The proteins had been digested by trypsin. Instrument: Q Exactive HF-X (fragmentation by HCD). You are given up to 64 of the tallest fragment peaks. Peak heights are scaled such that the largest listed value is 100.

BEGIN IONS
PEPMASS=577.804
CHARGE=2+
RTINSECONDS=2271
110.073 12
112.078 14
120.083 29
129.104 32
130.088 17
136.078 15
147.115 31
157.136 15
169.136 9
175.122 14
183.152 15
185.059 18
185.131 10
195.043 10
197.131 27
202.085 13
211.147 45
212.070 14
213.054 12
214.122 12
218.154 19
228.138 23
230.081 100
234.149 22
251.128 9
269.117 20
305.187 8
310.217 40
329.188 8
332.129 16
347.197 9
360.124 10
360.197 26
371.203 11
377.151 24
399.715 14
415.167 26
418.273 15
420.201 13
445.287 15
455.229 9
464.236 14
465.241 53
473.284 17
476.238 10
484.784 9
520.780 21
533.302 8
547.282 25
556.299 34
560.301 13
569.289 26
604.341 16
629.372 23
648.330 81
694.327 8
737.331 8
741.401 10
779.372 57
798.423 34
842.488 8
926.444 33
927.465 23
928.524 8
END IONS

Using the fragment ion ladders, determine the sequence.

The precursor appears at m/z 577.804 with charge 2+; its neutral mass is 1153.593 Da.

y-ion series, C-terminus onward, starting at 19.018 (water plus a proton):
y1 147.115: +128.097 = K
y2 234.149: +87.034 = S
y3 305.187: +71.038 = A
y4 418.273: +113.086 = L/I
y5 533.302: +115.029 = D
y6 604.341: +71.039 = A
y7 741.401: +137.060 = H
y8 798.423: +57.022 = G
y9 927.465: +129.042 = E
What is left from the last y ion to MH+: 227.14 = tentatively A + R, or L/I + N, or Q + V, order unknown

From a start of one proton (1.007), the b ions read from the N-terminal end:
b2 228.138: +227.131 = tentatively A + R, or L/I + N, or Q + V, order unknown
b 737.331: +509.193 = a stretch of undetermined residues

From these steps alone: [227.131 Da]EGHADLASK. Any L could be I.

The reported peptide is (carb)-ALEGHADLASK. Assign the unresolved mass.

Gap 227.131 -> (carb)-AL (227.127)
The peptide's calculated mass is 1153.573 Da.

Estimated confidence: 85%
Fragment assignments:
| m/z | ion |
|---|---|
| 110.073 | immonium H |
| 129.104 | y1-H2O+ |
| 130.088 | y1-NH3+ |
| 147.115 | y1+ |
| 228.138 | b2+ |
| 234.149 | y2+ |
| 305.187 | y3+ |
| 329.188 | a3+ |
| 371.203 | y7++ |
| 399.715 | y8++ |
| 418.273 | y4+ |
| 455.229 | y9-H2O++ |
| 464.236 | y9++ |
| 520.780 | y10++ |
| 533.302 | y5+ |
| 569.289 | p-NH3++ |
| 604.341 | y6+ |
| 737.331 | b7+ |
| 741.401 | y7+ |
| 798.423 | y8+ |
| 927.465 | y9+ |